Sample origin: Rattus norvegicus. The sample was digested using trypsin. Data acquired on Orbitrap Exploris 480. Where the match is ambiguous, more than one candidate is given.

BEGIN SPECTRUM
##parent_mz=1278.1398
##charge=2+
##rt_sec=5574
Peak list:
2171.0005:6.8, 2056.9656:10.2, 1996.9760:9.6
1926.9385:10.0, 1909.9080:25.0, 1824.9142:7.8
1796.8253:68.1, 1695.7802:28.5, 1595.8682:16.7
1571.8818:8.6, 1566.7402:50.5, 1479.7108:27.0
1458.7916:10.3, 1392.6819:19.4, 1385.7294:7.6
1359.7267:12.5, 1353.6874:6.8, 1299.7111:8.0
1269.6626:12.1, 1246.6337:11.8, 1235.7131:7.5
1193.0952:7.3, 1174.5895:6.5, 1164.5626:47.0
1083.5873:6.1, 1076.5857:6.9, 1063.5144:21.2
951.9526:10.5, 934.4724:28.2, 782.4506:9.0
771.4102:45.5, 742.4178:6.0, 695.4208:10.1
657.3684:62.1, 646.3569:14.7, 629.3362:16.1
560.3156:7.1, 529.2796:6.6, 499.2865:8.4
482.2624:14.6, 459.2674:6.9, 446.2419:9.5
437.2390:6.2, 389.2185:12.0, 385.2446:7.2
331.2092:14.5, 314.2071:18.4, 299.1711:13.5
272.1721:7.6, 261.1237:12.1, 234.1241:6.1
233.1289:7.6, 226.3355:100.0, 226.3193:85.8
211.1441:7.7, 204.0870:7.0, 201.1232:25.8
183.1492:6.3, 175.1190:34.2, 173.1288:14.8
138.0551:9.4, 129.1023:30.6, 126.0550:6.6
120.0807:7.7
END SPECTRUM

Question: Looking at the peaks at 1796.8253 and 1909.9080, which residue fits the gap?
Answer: Gap: 113.0827 | Match: leucine or isoleucine (L/I) | Residue mass: 113.0841

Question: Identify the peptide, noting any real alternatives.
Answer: {"TVLANFLTESSDITEYNPTQGVR": 0.99}

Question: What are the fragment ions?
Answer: 120.0807 -> immonium F; 173.1288 -> a2; 175.1190 -> y1; 201.1232 -> b2; 299.1711 -> int LAN; 314.2071 -> b3; 331.2092 -> y3; 385.2446 -> b4; 446.2419 -> int LANF; 459.2674 -> y4; 482.2624 -> b5-NH3; 499.2865 -> b5; 560.3156 -> y5; 646.3569 -> b6; 657.3684 -> y6; 742.4178 -> b7-NH3; 771.4102 -> y7; 934.4724 -> y8; 1063.5144 -> y9; 1164.5626 -> y10; 1392.6819 -> y12; 1479.7108 -> y13; 1566.7402 -> y14; 1695.7802 -> y15; 1796.8253 -> y16; 1909.9080 -> y17; 2056.9656 -> y18